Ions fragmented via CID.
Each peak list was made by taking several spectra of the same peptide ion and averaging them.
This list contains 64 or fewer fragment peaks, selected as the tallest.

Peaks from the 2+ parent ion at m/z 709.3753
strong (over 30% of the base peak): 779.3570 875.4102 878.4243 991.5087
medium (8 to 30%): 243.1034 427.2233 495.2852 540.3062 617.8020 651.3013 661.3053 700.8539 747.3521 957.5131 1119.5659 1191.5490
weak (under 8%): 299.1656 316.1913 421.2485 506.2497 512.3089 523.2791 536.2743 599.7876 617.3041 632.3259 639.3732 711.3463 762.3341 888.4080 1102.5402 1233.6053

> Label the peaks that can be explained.
421.2485 -> y3 | 536.2743 -> y4 | 651.3013 -> y5 | 779.3570 -> y6 | 878.4243 -> y7 | 991.5087 -> y8 | 1119.5659 -> y9 | 1233.6053 -> y10 | 617.3041 -> y10(2+) | 299.1656 -> b3 | 427.2233 -> b4 | 540.3062 -> b5 | 639.3732 -> b6 | 762.3341 -> y6-NH3 | 1102.5402 -> y9-NH3 | 523.2791 -> b5-NH3 | 512.3089 -> a5 | 700.8539 -> precursor-NH3(2+) | 243.1034 -> internal NQ | 617.8020 -> y10(2+) M+1

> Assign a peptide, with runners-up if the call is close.
ALNQIVQDDVFR - 0.99

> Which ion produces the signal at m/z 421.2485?
At m/z 421.2485: y3, corresponding to the last 3 residues (VFR), charge 1+.

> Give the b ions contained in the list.
b3, b4, b5 and b6.